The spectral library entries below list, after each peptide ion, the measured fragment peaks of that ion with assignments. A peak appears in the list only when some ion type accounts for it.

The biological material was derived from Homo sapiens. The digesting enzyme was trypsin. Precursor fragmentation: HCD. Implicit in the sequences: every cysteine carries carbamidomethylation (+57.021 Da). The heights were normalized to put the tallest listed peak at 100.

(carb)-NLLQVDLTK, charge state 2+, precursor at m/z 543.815
129.102:30.8 y(1)-H2O
130.061:12.1 a(1)
130.086:17.0 y(1)-NH3
147.113:25.2 y(1)
158.056:100.0 b(1)
199.181:13.3 internal-LL-CO
200.139:38.0 internal-QV-CO
227.175:8.0 internal-LL
228.134:30.7 internal-QV
230.150:11.9 y(2)-H2O
242.150:26.3 internal-LQ
243.145:19.8 a(2)
248.161:31.2 y(2)
271.140:69.2 b(2)
328.187:8.5 internal-VDL
341.219:14.6 internal-LQV
343.161:21.5 internal-QVD
343.234:20.7 y(3)-H2O
355.234:8.2 internal-LLQ
361.245:29.3 y(3)
367.199:7.2 b(3)-NH3
384.226:9.1 b(3)
456.245:23.9 internal-LQVD
458.261:13.2 y(4)-H2O
476.271:32.2 y(4)
557.329:14.0 y(5)-H2O
575.340:36.5 y(5)
685.388:23.9 y(6)-H2O
686.372:34.3 y(6)-NH3
703.399:41.1 y(6)
798.472:19.8 y(7)-H2O
816.482:48.4 y(7)
Match probability: 99%

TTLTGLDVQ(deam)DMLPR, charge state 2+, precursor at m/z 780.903
159.077:3.1 internal-TG
175.108:14.4 a(2)
175.119:7.6 y(1)
185.092:23.5 b(2)-H2O
187.144:9.8 internal-TL-CO
197.129:2.0 internal-TL-H2O
203.103:20.9 b(2)
215.140:12.5 internal-TL
254.150:10.4 internal-LTG-H2O
272.163:5.1 internal-LTG
272.174:23.4 y(2)
298.177:24.5 b(3)-H2O
316.187:4.0 b(3)
385.256:7.3 y(3)
387.188:3.8 internal-TGLD
399.224:6.9 b(4)-H2O
417.234:8.2 b(4)
456.247:2.5 b(5)-H2O
516.297:32.3 y(4)
569.331:3.4 b(6)-H2O
631.325:20.0 y(5)
742.357:2.7 y(6)-H2O
760.368:34.4 y(6)
859.436:50.8 y(7)
957.440:3.0 y(8)-NH3
974.463:86.4 y(8)
1087.547:27.3 y(9)
1144.570:100.0 y(10)
1227.601:3.2 y(11)-H2O
1245.617:73.8 y(11)
1358.700:21.1 y(12)
Match probability: 99%

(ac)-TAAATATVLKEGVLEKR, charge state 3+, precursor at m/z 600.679
115.087:19.0 internal-AA-CO
116.071:9.7 a(1)
143.081:15.6 internal-AA
144.065:7.0 b(1)
145.097:9.8 internal-AT-CO
155.081:6.6 internal-AT-H2O
173.092:10.8 internal-AT
173.128:13.5 internal-TV-CO
175.119:43.9 y(1)
183.112:6.2 internal-TV-H2O
197.092:100.0 b(2)-H2O
201.123:11.0 internal-TV
215.102:14.3 b(2)
226.118:13.2 internal-AAT-H2O
242.187:7.6 internal-LK
244.129:6.9 internal-AAT
258.144:7.0 a(3)
286.139:37.5 b(3)
303.213:34.0 y(2)
357.175:8.1 b(4)
479.787:7.5 y(8)++
536.327:9.7 y(9)++
545.339:11.6 y(4)
636.386:12.3 y(11)++
671.902:11.4 y(12)++
701.427:33.5 y(6)
722.429:17.5 y(13)++
757.945:21.7 y(14)++
793.467:11.7 y(15)++
830.472:47.8 y(7)
958.564:40.6 y(8)
1071.649:25.5 y(9)
1170.713:9.9 y(10)
Match probability: 99%